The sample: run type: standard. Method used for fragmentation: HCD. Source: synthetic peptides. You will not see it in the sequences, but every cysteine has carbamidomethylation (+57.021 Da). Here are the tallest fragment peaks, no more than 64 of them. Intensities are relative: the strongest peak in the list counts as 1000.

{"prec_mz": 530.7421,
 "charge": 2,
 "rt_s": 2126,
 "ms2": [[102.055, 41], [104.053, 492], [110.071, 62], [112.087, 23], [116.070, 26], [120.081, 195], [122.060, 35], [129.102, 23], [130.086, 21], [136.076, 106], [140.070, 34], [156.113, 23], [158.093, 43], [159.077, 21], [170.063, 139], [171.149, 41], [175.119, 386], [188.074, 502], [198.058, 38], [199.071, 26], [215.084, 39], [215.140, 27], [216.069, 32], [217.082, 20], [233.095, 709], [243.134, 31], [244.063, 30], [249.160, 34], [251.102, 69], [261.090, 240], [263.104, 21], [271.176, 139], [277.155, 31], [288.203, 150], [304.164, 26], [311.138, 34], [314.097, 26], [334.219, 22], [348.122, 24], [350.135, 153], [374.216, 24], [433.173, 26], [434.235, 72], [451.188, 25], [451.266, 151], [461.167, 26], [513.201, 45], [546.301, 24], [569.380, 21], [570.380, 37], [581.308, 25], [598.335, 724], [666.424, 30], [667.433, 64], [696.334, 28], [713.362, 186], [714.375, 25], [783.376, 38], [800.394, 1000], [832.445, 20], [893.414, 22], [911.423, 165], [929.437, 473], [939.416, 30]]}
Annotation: 175.119 (y1+ +R) | 288.203 (y2+ +L) | 451.266 (y3+ +Y) | 598.335 (y4+ +F) | 713.362 (y5+ +D) | 800.394 (y6+ +S) | 929.437 (y7+ +E) | 261.090 (b2+ +ME) | 348.122 (b3+ +S) | 158.093 (y1-NH3+) | 271.176 (y2-NH3+) | 581.308 (y4-NH3+) | 696.334 (y5-NH3+) | 911.423 (y7-H2O+) | 233.095 (a2+) | 199.071 (int(ES-H2O)) | 217.082 (int(ES)) | 249.160 (int(YL-CO)) | 263.104 (int(DF)) | 277.155 (int(YL)) | 311.138 (int(FY)) | 350.135 (int(SDF)) | 513.201 (int(SDFY)) | 102.055 (imm(E)) | 104.053 (imm(M)) | 112.087 (imm(R-NH3)) | 120.081 (imm(F)) | 136.076 (imm(Y))
Assignment: MESDFYLR
ID confidence: 0.99
Precursor neutral mass: 1059.470 Da